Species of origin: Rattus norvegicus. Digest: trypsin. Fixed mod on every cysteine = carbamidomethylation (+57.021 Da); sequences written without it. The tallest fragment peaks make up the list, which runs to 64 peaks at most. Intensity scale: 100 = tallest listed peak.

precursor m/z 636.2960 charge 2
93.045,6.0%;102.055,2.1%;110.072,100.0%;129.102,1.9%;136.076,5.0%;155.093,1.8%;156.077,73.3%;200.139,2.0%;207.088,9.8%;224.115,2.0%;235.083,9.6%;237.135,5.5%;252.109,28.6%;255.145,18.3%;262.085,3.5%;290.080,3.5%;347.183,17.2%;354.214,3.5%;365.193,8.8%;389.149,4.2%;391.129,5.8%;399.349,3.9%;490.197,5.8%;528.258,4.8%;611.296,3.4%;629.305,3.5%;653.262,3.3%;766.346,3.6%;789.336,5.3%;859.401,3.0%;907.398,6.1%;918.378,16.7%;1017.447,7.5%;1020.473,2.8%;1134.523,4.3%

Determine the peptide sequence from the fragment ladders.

The precursor's neutral mass is 1270.577 Da, given m/z 636.2960 and charge 2+.

With water plus a proton (19.018) as the starting point, the y ladder from the C-terminus reads:
y1 156.077: +137.059 = H
y2 255.145: +99.068 = V
y3 354.214: +99.069 = V
y(n) 907.398: +553.184 = unidentified residues
y(n) 1134.523: +227.125 = a mass that would fit A + R, or L/I + N, or Q + V
From the final y ion to the full peptide (MH+): 137.06 = H

b ladder from the N-terminus, baseline proton = 1.007:
b2 252.109: +251.102 = a mass that would fit H + N
b3 365.193: +113.084 = L/I
b4 528.258: +163.065 = Y
b5 629.305: +101.047 = T
b6 789.336: +160.031 = C(+57.02)
b7 918.378: +129.042 = E
b8 1017.447: +99.069 = V
(MH+ - H2O) less the final b ion: 236.13 = a mass that would fit H + V

b 252.109 plus y 1134.523 differs from the neutral mass plus two protons by 114.04 = N

Result: HNLYTCEVVH, 1270.576 Da (calculated). The ladders do not distinguish L from I.

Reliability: 0.99
Marked peaks:
156.077 y1
255.145 y2
354.214 y3
907.398 y7
1134.523 y9
252.109 b2
365.193 b3
528.258 b4
629.305 b5
789.336 b6
918.378 b7
1017.447 b8
237.135 y2-H2O
235.083 b2-NH3
347.183 b3-H2O
611.296 b5-H2O
224.115 a2
262.085 int(TC)
290.080 int(CE)
389.149 int(CEV)
391.129 int(TCE)
490.197 int(TCEV)
102.055 imm. E
110.072 imm. H
136.076 imm. Y